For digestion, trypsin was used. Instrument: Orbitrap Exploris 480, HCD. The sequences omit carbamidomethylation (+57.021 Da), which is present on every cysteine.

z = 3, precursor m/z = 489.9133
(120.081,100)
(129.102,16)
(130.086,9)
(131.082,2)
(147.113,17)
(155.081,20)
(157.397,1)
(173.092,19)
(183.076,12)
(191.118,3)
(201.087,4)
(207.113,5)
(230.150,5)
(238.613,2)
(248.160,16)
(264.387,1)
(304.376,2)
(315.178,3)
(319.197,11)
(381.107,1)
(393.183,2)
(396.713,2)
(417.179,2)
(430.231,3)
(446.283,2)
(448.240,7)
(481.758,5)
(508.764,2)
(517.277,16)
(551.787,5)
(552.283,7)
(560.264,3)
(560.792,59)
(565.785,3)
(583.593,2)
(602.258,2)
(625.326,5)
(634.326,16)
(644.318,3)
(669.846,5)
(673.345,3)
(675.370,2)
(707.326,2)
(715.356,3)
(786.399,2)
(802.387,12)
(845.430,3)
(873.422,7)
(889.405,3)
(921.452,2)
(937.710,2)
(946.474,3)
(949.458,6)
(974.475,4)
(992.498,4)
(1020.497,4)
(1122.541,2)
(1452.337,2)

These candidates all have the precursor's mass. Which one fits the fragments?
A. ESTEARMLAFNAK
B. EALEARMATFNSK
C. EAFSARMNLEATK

Candidate C: EAFSARMNLEATK. The b and y ion matches total 2 for A, 4 for B and 12 for C.

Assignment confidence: near certain
What each peak is:
- 120.081: imm. F
- 129.102: y1-H2O
- 130.086: y1-NH3
- 147.113: y1
- 173.092: a2
- 183.076: b2-H2O
- 201.087: b2
- 230.150: y2-H2O
- 248.160: y2
- 315.178: int. SAR
- 319.197: y3
- 417.179: b4-H2O
- 430.231: y4-H2O
- 448.240: y4
- 481.758: y8++
- 508.764: y9-NH3++
- 517.277: y9++
- 551.787: y10-H2O++
- 552.283: y10-NH3++
- 560.792: y10++
- 625.326: y11-H2O++
- 634.326: y11++
- 644.318: b6-H2O
- 669.846: y12++
- 675.370: y6
- 889.405: b8-H2O
- 992.498: a9
- 1020.497: b9